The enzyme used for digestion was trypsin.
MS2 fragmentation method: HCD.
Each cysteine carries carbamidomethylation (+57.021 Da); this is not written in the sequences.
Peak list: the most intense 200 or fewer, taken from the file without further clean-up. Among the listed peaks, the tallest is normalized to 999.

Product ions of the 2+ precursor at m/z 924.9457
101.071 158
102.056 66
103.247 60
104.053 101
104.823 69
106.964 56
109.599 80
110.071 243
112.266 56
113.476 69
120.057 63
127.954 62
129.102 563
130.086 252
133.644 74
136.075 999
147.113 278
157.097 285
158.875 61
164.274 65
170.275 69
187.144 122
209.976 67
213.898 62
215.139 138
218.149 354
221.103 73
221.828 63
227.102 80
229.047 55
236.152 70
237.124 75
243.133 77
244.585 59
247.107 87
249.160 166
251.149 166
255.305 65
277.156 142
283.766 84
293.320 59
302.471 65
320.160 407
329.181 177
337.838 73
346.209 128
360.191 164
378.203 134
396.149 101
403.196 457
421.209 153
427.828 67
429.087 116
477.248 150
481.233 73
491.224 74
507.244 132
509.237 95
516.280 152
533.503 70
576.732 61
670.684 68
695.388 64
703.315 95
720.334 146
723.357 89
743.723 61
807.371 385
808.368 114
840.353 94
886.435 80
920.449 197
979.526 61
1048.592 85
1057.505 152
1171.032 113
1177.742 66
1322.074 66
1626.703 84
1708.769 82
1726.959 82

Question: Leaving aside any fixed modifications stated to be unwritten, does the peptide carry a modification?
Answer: Yes, this peptide has carbamylation on the N-terminus.

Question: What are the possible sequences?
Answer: (carb)-LYTLEEHLSNEMQAK
Match confidence: 99%

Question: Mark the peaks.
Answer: 136.075 imm. Y, 129.102 a1, 403.196 b3-H2O, 320.160 b2, 807.371 y7, 218.149 y2, 157.097 b1, 147.113 y1, 130.086 y1-NH3, 110.071 imm. H, 920.449 y8, 329.181 y3-NH3, 251.149 int(HL), 360.191 int(YTL-H2O), 101.071 imm. Q, 421.209 b3, 1057.505 y9, 516.280 b4-H2O, 477.248 y4, 720.334 y6, 215.139 int(TL), 378.203 int(YTL), 507.244 int(YTLE), 346.209 y3, 187.144 int(TL-CO), 808.368 y7 isotope, 104.053 imm. M, 396.149 int(EEH), 509.237 int(LEEH), 243.133 int(LE), 102.056 imm. E

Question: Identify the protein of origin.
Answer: Rho-associated protein kinase 2 (ROCK2, O75116), residues 449 to 463.